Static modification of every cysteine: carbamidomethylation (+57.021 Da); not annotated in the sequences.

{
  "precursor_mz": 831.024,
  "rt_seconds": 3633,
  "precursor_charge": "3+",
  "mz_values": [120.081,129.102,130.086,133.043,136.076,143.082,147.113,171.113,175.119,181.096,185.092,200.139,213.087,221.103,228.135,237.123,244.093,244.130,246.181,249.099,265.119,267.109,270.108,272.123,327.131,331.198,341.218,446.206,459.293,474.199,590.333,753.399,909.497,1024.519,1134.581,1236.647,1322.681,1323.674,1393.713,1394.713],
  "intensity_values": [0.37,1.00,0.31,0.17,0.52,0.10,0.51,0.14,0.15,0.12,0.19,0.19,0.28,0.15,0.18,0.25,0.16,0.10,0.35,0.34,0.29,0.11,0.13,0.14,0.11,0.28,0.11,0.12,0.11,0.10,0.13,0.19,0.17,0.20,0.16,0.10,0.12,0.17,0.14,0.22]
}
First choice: MPDGGFCEESNDKDGVYCAIVK [90%]
Monoisotopic mass: 2490.0501 Da; Explained intensity: 51%; Cleavages seen: 6 of 21; Neutral mass: 2490.050 Da; Residues the ladder does not order: M1-K13, G15-V16, C18-I20
Fragment assignments:
- 120.081: immonium F
- 129.102: y1-H2O
- 130.086: y1-NH3
- 133.043: immonium C(cam)
- 136.076: immonium Y
- 147.113: y1
- 246.181: y2
- 270.108: PDG internal
- 272.123: DGV internal
- 327.131: PDGG internal
- 474.199: PDGGF internal
- 590.333: y5
- 753.399: y6
- 909.497: y8
- 1024.519: y9

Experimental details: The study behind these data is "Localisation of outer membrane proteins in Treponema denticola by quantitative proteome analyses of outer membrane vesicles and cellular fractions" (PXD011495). The origin of the sample is Treponema denticola ATCC 35405. Sample details: strain: ATCC 35405. Digestion was done with trypsin. These spectra were measured on Q Exactive.